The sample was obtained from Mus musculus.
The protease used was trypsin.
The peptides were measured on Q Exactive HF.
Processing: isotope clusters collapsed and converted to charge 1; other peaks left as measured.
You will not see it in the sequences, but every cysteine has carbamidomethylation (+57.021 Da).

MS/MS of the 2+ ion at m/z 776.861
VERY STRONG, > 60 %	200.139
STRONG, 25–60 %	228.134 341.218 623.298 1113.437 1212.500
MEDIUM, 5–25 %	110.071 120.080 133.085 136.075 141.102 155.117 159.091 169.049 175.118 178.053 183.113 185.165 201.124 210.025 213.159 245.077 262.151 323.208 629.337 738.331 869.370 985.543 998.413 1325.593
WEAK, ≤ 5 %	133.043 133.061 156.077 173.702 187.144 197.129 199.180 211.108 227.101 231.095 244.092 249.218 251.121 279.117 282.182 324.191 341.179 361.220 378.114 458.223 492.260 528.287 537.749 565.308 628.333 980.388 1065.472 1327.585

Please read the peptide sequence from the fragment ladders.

Given a precursor m/z of 776.861 and a charge of 2+, the neutral mass equals 1551.707 Da.

The y series is read from the C-terminus and starts from water plus a proton (19.018):
y1 175.118: +156.100 = R
y2 262.151: +87.033 = S
y3 361.220: +99.069 = V
y4 492.260: +131.040 = M
y5 623.298: +131.038 = M
y6 738.331: +115.033 = D
y7 869.370: +131.039 = M
y8 998.413: +129.043 = E
y9 1113.437: +115.024 = D
y10 1212.500: +99.063 = V
y11 1325.593: +113.093 = L/I
MH+ minus the last y ion: 227.12 = a gap (could be A + R, or L/I + N, or Q + V, in either order)

b-ion series, N-terminus onward, starting at 1.007 (a proton):
b2 228.134: +227.127 = a gap (could be A + R, or L/I + N, or Q + V, in either order)
b3 341.218: +113.084 = L/I

Result: [gap 227.127]LVDEMDMMVSR, incomplete where a mass is shown. I and L are not distinguished.

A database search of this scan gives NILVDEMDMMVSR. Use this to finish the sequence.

227.127: NI, 227.127 by calculation
Calculated mass 1551.710 Da; observed 1551.707 Da.

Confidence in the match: almost certain
Matched peaks:
175.118: y1
262.151: y2
361.220: y3
492.260: y4
623.298: y5
738.331: y6
869.370: y7
998.413: y8
1113.437: y9
1212.500: y10
1325.593: y11
228.134: b2
341.218: b3
211.108: b2-17
323.208: b3-18
324.191: b3-17
200.139: a2
185.165: int(LV-28)
213.159: int(LV)
245.077: int(DE)
378.114: int(MDM)